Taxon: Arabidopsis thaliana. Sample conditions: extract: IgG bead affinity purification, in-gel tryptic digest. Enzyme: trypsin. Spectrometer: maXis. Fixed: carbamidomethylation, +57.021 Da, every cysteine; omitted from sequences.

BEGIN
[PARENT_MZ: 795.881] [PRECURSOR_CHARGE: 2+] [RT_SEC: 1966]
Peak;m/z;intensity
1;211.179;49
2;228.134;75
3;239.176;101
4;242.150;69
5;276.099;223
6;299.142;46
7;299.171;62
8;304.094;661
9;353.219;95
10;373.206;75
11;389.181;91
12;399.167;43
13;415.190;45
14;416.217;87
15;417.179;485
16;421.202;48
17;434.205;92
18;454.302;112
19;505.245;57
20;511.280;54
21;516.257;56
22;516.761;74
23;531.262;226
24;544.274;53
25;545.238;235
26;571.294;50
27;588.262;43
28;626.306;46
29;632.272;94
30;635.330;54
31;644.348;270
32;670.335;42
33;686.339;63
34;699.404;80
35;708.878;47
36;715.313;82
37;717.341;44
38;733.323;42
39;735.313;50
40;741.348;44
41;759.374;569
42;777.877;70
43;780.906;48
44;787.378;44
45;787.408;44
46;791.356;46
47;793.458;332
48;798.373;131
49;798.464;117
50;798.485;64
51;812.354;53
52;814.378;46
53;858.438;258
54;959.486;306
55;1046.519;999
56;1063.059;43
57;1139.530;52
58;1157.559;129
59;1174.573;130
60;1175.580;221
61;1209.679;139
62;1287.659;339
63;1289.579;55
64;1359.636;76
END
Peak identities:
  531.262 y4
  644.348 y5
  759.374 y6
  858.438 y7
  959.486 y8
  1046.519 y9
  1174.573 y10
  1287.659 y11
  304.094 b2
  417.179 b3
  545.238 b4
  632.272 b5
  733.323 b6
  1157.559 y10-NH3
  635.330 y11-H2O 2+
  399.167 b3-H2O
  715.313 b6-H2O
  814.378 b7-H2O
  276.099 a2
  389.181 a3
  228.134 LN internal
  242.150 LQ internal
Hits:
1. CE[Methyl]LQSTVDLNNQR - 0.90
Modified residues: methylation on E2
Calculated monoisotopic mass: 1589.7468 Da
Matched intensity: 63%
Cleavages seen: 8 of 12
Observed mass: 1589.747 Da